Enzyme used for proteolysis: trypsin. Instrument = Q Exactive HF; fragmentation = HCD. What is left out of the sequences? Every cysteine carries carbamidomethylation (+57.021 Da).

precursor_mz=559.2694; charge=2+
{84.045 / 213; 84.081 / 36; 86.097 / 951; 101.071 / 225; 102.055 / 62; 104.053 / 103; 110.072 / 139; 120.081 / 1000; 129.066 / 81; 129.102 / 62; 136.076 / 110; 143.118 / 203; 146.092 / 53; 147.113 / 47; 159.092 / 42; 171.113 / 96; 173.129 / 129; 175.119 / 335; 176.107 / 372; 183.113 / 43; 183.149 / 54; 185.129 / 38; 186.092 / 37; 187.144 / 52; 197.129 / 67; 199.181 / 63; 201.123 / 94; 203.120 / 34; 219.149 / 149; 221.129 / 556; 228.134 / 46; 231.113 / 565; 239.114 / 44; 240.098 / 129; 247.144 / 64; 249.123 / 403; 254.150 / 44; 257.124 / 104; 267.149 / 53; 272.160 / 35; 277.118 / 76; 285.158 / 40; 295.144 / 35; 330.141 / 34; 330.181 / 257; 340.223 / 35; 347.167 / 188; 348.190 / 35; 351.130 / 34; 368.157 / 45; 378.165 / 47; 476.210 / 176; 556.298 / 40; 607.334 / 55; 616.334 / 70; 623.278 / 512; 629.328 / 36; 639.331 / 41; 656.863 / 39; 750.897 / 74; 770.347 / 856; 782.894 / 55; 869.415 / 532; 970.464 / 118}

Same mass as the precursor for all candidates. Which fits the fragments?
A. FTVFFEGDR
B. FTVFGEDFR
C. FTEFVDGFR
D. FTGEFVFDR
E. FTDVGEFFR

FTVFFEGDR, candidate A. Per candidate, the matched b and y ions number 9 for A, 7 for B, 5 for C, 4 for D and 4 for E.

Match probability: 0.99
Fragment assignments: 175.119 y1; 347.167 y3; 476.210 y4; 623.278 y5; 770.347 y6; 869.415 y7; 970.464 y8; 249.123 b2; 348.190 b3; 330.141 y3-NH3; 231.113 b2-H2O; 330.181 b3-H2O; 221.129 a2; 173.129 int. TV-CO; 183.113 int. TV-H2O; 201.123 int. TV; 219.149 int. VF-CO; 247.144 int. VF; 267.149 int. FF-CO; 277.118 int. FE; 295.144 int. FF; 84.045 imm E-H2O; 102.055 imm E; 120.081 imm F